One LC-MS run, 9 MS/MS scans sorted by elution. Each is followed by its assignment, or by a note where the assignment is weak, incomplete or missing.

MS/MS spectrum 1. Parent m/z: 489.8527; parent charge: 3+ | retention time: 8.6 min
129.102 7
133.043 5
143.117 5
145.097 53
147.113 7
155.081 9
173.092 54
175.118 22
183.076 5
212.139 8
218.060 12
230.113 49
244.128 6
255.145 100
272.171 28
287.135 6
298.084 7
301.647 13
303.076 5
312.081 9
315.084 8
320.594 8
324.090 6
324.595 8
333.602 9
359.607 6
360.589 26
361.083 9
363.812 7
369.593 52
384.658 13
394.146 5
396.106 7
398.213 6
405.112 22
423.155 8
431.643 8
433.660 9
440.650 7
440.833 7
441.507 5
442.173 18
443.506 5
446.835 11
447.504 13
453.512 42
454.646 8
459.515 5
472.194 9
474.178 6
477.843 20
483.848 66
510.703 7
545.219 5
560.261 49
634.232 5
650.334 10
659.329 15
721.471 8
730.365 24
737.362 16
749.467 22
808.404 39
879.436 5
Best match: EASC[+57.0215]HDAVAGC[+57.0215]PR plus a calcium ion in place of two protons (+37.947 Da), site not determined
Match confidence: 90%
Assigned peaks: 175.118 y(1)+ +R | 272.171 y(2)+ +P | 560.261 y(5)+ +AGC[+57.0215] | 659.329 y(6)+ +V | 730.365 y(7)+ +A | 442.173 y(8)++ +D[+37.9469] | 510.703 y(9)++ +H | 394.146 y(10)+++ +C[+57.0215] | 634.232 y(11)++ +S | 423.155 y(11)+++ | 446.835 y(12)+++ +A | 369.593 b(6)++ | 405.112 b(7)++ +A | 454.646 b(8)++ +V | 255.145 y(2)-NH3+ | 472.194 y(4)-NH3+ | 433.660 y(8)-NH3++ | 183.076 b(2)-H2O+ | 360.589 b(6)-H2O++ | 396.106 b(7)-H2O++ | 173.092 a(2)+ | 483.848 p-H2O+++ | 218.060 int. GC[+57.0215] | 133.043 imm. C(cam)

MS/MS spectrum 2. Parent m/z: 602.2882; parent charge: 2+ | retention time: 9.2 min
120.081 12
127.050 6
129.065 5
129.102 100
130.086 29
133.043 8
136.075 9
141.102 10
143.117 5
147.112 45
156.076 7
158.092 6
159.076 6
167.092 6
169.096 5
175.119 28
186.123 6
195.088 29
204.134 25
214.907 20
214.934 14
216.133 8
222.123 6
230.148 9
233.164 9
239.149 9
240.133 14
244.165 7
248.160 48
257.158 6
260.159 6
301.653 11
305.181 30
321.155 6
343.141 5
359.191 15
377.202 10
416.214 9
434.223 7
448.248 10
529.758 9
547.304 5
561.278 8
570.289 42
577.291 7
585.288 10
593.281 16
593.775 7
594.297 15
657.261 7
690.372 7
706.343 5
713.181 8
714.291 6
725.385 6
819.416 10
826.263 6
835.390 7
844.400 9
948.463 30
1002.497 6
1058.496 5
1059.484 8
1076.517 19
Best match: HGTDM[+15.9949]VIE[+57.0215]TK
Match confidence: 60%
Not ruled out: HGTD[+57.0215]M[+15.9949]VIETK 10%
Assigned peaks (best match): 147.112 y(1)+ +K | 248.160 y(2)+ +T | 434.223 y(3)+ +E[+57.0215] | 547.304 y(4)+ +I | 195.088 b(2)+ +HG | 657.261 b(6)+ | 129.102 y(1)-H2O+ | 130.086 y(1)-NH3+ | 230.148 y(2)-H2O+ | 416.214 y(3)-H2O+ | 167.092 a(2)+ | 570.289 p-CH4SO++ | 593.281 p-H2O++ | 593.775 p-NH3++

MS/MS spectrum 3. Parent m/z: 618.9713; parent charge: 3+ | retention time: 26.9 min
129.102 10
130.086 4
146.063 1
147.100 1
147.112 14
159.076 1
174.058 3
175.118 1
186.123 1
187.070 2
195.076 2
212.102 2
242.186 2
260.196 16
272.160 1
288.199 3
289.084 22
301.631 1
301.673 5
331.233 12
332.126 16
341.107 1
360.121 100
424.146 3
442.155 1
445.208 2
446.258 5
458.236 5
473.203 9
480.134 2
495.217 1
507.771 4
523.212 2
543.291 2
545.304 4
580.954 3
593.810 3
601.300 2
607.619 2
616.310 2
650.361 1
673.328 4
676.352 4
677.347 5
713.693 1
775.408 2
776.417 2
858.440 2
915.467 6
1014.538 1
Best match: NPNDDLTAVGGKPE[+57.0215]GWK
Match confidence: 65%
Assigned peaks: 147.112 y(1)+ +K | 673.328 y(5)+ | 858.440 y(7)+ +GK | 915.467 y(8)+ +G | 458.236 y(8)++ | 1014.538 y(9)+ +V | 507.771 y(9)++ | 543.291 y(10)++ +A | 593.810 y(11)++ +T | 650.361 y(12)++ +L | 580.954 y(16)+++ | 212.102 b(2)+ +NP | 129.102 y(1)-H2O+ | 130.086 y(1)-NH3+ | 195.076 b(2)-NH3+ | 424.146 b(4)-NH3+

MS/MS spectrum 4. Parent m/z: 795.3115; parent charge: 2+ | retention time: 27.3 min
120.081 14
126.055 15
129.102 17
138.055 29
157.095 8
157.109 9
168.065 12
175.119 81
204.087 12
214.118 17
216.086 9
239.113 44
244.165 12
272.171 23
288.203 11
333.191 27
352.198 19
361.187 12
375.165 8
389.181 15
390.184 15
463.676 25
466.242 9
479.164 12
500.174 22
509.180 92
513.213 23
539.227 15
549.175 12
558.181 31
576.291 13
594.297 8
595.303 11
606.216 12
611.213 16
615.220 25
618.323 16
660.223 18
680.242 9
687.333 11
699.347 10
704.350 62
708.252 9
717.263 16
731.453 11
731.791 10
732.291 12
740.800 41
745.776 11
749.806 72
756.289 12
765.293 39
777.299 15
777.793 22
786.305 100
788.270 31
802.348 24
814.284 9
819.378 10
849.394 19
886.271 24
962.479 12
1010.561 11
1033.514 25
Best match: VGGFPDC[+57.0215]DQC[+57.0215]QLR with a calcium ion in place of two protons (+37.947 Da) (unlocalised)
Match confidence: 90%
Assigned peaks: 175.119 y(1)+ +R | 288.203 y(2)+ +L | 576.291 y(4)+ +C[+57.0215]Q | 704.350 y(5)+ +Q | 819.378 y(6)+ +D | 615.220 y(9)++ +PD[+37.9469]C[+57.0215] | 717.263 y(11)++ +GF | 745.776 y(12)++ +G | 157.095 b(2)+ +VG | 214.118 b(3)+ +G | 361.187 b(4)+ +F | 611.213 b(6)+ +PD[+37.9469] | 886.271 b(8)+ +C[+57.0215]D | 157.109 y(1)-H2O+ | 802.348 y(6)-NH3+ | 558.181 y(8)-NH3++ | 606.216 y(9)-H2O++ | 680.242 y(10)-NH3++ | 129.102 a(2)+ | 333.191 a(4)+ | 786.305 p-H2O++ | 120.081 imm. F

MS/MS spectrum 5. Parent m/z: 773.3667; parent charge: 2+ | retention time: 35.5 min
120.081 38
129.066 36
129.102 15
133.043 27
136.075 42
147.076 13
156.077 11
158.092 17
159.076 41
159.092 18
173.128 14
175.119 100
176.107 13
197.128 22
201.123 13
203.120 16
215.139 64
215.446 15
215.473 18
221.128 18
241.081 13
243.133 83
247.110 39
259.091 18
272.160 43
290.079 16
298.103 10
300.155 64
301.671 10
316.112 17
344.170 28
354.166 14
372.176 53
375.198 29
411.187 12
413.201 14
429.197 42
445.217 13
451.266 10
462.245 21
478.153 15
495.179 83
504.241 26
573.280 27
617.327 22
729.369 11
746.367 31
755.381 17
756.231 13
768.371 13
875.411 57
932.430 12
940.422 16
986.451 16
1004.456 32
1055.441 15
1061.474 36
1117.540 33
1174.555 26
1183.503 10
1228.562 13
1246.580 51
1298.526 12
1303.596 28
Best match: IE[+57.0215]ELEEEIEAER
Match confidence: 35%
Not ruled out: IEELE[+57.0215]EEIEAER 15%; IEELE[+57.0215]EELEAER 15%; IEE[+57.0215]LEEEIEAER 5%
Assigned peaks (best match): 175.119 y(1)+ +R | 375.198 y(3)+ +AE | 504.241 y(4)+ +E | 617.327 y(5)+ +I | 746.367 y(6)+ +E | 875.411 y(7)+ +E | 1004.456 y(8)+ +E | 1117.540 y(9)+ +L | 1246.580 y(10)+ +E | 300.155 b(2)+ +IE[+57.0215] | 429.197 b(3)+ +E | 158.092 y(1)-NH3+ | 1228.562 y(10)-H2O+ | 411.187 b(3)-H2O+ | 272.160 a(2)+ | 354.166 int. ELE-H2O | 372.176 int. ELE

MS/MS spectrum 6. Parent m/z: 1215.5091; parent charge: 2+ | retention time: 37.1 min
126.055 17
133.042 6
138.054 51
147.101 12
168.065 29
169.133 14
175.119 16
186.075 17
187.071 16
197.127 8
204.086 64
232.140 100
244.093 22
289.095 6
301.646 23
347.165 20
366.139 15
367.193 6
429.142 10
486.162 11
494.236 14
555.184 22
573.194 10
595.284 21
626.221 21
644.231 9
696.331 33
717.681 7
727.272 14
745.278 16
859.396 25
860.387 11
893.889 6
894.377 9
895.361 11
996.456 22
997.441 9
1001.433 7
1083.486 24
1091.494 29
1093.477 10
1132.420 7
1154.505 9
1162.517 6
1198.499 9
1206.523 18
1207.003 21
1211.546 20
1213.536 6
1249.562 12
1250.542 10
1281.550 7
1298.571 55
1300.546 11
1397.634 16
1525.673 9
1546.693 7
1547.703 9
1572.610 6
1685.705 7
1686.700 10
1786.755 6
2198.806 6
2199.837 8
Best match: C[+39.9949]VGEGSATC[+57.0215]QVSGASHYTTFDGR
Match confidence: 70%
Assigned peaks: 175.119 y(1)+ +R | 232.140 y(2)+ +G | 347.165 y(3)+ +D | 494.236 y(4)+ +F | 595.284 y(5)+ +T | 696.331 y(6)+ +T | 859.396 y(7)+ +Y | 996.456 y(8)+ +H | 1083.486 y(9)+ +S | 1154.505 y(10)+ +A | 1211.546 y(11)+ +G | 1298.571 y(12)+ +S | 1397.634 y(13)+ +V | 1525.673 y(14)+ +Q | 1685.705 y(15)+ +C[+57.0215] | 1786.755 y(16)+ +T | 893.889 y(16)++ | 1001.433 y(19)++ +GSA | 429.142 b(4)+ | 486.162 b(5)+ +G | 573.194 b(6)+ +S | 644.231 b(7)+ +A | 745.278 b(8)+ +T | 1132.420 b(11)+ +C[+57.0215]QV | 1281.550 y(12)-NH3+ | 555.184 b(6)-H2O+ | 626.221 b(7)-H2O+ | 727.272 b(8)-H2O+ | 1206.523 p-H2O++ | 1207.003 p-NH3++ | 187.071 int. GE | 244.093 int. GEG | 289.095 int. C[+57.0215]Q | 133.042 imm. C(cam) | 1686.700 y(15)+ 13C

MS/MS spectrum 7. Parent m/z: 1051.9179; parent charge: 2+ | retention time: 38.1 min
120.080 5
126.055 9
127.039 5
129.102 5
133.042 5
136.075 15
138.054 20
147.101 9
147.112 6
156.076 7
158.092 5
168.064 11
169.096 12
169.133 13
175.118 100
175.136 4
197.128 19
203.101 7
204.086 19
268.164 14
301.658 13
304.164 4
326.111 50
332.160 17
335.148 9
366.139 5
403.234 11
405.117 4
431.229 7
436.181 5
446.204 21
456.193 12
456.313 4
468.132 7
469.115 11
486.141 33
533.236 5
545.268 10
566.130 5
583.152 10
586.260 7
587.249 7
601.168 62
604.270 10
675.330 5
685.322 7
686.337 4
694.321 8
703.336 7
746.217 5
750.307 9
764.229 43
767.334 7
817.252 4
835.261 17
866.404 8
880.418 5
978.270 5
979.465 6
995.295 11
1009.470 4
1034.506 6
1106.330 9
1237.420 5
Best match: VPAYNSAYIEC[+57.0215]AYDC[+57.0215]C[+47.9847]R
Match confidence: 90%
Assigned peaks: 175.118 y(1)+ +R | 326.111 y(2)+ +C[+47.9847] | 486.141 y(3)+ +C[+57.0215] | 601.168 y(4)+ +D | 764.229 y(5)+ +Y | 835.261 y(6)+ +A | 995.295 y(7)+ +C[+57.0215] | 1237.420 y(9)+ +IE | 197.128 b(2)+ +VP | 268.164 b(3)+ +A | 431.229 b(4)+ +Y | 545.268 b(5)+ +N | 703.336 b(7)+ +SA | 866.404 b(8)+ +Y | 158.092 y(1)-NH3+ | 468.132 y(3)-H2O+ | 469.115 y(3)-NH3+ | 583.152 y(4)-H2O+ | 746.217 y(5)-H2O+ | 817.252 y(6)-H2O+ | 978.270 y(7)-NH3+ | 1106.330 y(8)-H2O+ | 685.322 b(7)-H2O+ | 169.133 a(2)+ | 403.234 a(4)+ | 169.096 int. PA | 332.160 int. PAY | 436.181 int. AYNS | 446.204 int. PAYN | 533.236 int. PAYNS | 604.270 int. PAYNSA | 133.042 imm. C(cam) | 136.075 imm. Y

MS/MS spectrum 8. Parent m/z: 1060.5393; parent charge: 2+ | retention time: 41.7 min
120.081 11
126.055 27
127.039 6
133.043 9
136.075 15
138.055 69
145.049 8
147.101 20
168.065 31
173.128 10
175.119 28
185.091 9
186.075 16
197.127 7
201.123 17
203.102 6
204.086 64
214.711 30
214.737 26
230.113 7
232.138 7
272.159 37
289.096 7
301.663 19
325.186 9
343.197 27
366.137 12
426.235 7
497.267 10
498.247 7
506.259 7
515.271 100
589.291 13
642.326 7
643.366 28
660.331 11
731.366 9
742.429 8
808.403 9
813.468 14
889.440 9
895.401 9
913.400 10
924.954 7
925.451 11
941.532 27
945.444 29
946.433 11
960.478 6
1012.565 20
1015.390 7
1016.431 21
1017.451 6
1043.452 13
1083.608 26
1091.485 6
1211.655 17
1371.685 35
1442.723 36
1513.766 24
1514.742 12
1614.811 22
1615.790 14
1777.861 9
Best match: not identified

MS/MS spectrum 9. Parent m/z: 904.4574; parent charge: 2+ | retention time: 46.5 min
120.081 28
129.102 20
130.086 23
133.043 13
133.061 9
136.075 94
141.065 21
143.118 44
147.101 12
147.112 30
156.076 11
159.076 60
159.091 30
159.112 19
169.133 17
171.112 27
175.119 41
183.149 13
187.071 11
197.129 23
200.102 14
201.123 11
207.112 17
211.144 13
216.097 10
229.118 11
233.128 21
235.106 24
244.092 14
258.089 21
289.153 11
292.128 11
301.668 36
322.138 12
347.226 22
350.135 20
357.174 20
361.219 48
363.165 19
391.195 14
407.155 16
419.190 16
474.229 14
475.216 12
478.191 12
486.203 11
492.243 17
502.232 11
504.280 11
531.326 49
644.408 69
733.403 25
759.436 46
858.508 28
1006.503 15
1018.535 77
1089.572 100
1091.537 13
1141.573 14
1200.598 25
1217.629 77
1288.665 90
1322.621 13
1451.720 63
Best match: GLN[+0.9840]AYAQAC[+57.0215]VDLGISVR
Match confidence: 98%
Assigned peaks: 175.119 y(1)+ +R | 361.219 y(3)+ +SV | 531.326 y(5)+ +GI | 644.408 y(6)+ +L | 759.436 y(7)+ +D | 858.508 y(8)+ +V | 1018.535 y(9)+ +C[+57.0215] | 1089.572 y(10)+ +A | 1217.629 y(11)+ +Q | 1288.665 y(12)+ +A | 1451.720 y(13)+ +Y | 171.112 b(2)+ +GL | 357.174 b(4)+ +N[+0.9840]A | 1200.598 y(11)-NH3+ | 502.232 b(5)-H2O+ | 143.118 a(2)+ | 159.076 int. N[+0.9840]A-CO | 187.071 int. N[+0.9840]A | 200.102 int. AQ | 201.123 int. IS | 207.112 int. AY-CO | 229.118 int. LN[+0.9840] | 235.106 int. AY | 350.135 int. N[+0.9840]AY | 363.165 int. YAQ | 133.043 imm. C(cam) | 136.075 imm. Y

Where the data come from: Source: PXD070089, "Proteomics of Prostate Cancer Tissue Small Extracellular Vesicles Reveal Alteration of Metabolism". The sample comes from Mus musculus. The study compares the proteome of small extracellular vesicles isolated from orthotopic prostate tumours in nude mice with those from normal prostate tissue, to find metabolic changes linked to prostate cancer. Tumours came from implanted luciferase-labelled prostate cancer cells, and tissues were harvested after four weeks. sEVs isolated by ultracentrifugation with an iodixanol cushion; urea lysis, reduction and alkylation, acetone precipitation, trypsin digestion, C18 desalting; label-free LC-MS/MS on a Q Exactive HF. Sample details: material: prostate tissue small extracellular vesicles; extract: ultracentrifugation with iodixanol density cushion. The peptides come from proteins digested with trypsin. Instrument: Q Exactive HF; fragmentation: HCD.